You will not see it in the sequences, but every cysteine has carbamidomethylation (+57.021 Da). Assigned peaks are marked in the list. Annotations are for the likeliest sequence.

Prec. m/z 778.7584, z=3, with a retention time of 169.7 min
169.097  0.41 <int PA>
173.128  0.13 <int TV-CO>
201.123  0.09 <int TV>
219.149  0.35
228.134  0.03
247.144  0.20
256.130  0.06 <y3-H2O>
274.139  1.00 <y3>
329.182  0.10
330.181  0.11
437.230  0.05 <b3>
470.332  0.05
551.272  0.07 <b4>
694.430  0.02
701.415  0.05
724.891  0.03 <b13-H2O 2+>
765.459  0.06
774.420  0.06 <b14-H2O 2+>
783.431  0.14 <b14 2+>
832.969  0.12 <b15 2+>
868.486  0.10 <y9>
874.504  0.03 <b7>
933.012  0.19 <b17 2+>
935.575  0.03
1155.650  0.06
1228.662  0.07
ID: WLHNPLLPVHASTVVAEPVPAS - strong, 90%
Modified residues: none; Chemical formula: C109H168N28O29; Error: +0.1 ppm; Share of listed intensity explained: 69%; Protein match: Lipase (PP_2083, Q88L52); Position in protein: 309-330; Residues the ladder does not order: W1-H3, P5-L7, P8-T13, A16-E17, P18-V19, P20-S22

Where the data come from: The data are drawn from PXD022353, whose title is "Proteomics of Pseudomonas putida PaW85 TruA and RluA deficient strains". Derived from Pseudomonas putida KT2440. Recorded for this sample: strain: PaW85 (KT2440 isogenic); material: whole cells; genotype: rluA deletion; medium: M9 glucose + casamino acids; time: mid-log phase. Cleavage enzyme: trypsin. The peptides were measured on LTQ Orbitrap XL.